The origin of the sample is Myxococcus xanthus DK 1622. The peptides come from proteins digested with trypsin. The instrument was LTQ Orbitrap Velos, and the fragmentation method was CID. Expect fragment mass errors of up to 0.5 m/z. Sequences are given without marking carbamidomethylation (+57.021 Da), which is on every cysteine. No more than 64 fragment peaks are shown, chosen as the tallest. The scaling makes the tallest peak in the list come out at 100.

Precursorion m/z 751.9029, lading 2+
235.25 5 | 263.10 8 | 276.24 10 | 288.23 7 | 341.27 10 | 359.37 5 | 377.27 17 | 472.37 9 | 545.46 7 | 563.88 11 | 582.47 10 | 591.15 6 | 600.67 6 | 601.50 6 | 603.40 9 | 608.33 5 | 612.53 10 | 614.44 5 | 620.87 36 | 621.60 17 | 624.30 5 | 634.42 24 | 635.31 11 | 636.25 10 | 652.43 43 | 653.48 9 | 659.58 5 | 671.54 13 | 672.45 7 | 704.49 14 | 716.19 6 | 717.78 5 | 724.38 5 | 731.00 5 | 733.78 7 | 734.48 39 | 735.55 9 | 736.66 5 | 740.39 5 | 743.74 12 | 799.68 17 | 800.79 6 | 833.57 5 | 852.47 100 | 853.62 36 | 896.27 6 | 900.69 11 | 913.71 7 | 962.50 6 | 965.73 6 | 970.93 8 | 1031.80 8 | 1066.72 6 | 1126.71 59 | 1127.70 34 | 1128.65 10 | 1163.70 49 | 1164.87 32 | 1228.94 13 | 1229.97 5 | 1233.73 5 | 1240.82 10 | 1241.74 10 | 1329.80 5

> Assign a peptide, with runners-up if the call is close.
YVNPETGAAQLALR
Estimated probability: 99%

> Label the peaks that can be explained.
y2 = 288.23; y4 = 472.37; y5 = 600.67; y6 = 671.54; y8 = 799.68; y9 = 900.69; y11 = 1126.71; y11²⁺ = 563.88; y12 = 1240.82; y12²⁺ = 620.87; b3 = 377.27; b5 = 603.40; b6 = 704.49; y3-H2O = 341.27; y5-H2O = 582.47; a2 = 235.25; y6 isotope = 672.45; y8 isotope = 800.79; y11 isotope = 1127.70

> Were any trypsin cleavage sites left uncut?
Zero missed sites.

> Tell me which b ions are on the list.
b3, b5 and b6.